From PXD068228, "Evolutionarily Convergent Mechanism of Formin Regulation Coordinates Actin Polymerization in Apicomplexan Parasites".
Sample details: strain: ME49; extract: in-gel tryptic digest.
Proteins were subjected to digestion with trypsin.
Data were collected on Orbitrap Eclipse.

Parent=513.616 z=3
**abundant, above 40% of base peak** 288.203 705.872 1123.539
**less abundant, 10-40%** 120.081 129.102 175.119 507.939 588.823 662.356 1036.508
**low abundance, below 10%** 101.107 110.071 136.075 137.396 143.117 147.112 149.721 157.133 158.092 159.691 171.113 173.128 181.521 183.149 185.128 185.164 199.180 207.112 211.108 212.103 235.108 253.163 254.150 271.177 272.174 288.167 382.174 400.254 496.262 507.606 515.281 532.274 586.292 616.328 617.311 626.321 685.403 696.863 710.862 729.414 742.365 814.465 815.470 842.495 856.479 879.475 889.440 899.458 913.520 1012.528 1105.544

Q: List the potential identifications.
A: KSFFLLRDEDLR
Assignment confidence: 0.99

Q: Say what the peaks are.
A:
mz,ion
175.119,y1
288.203,y2
532.274,y4
588.823,y9^2
662.356,y10^2
705.872,y11^2
626.321,b10^2
158.092,y1-17
271.177,y2-17
899.458,y7-17
696.863,y11-18^2
617.311,b10-18^2
101.107,a1
507.939,prec-17^3
207.112,int. SF-28
235.108,int. SF
382.174,int. SFF
120.081,imm. F
Apparently also in the isolation window: ALLIDTPVGK, charge 2, m/z 513.81; its peaks: y1 147.112, b2 185.128, y4 400.254, y6 616.328, y7 729.414, y8 842.495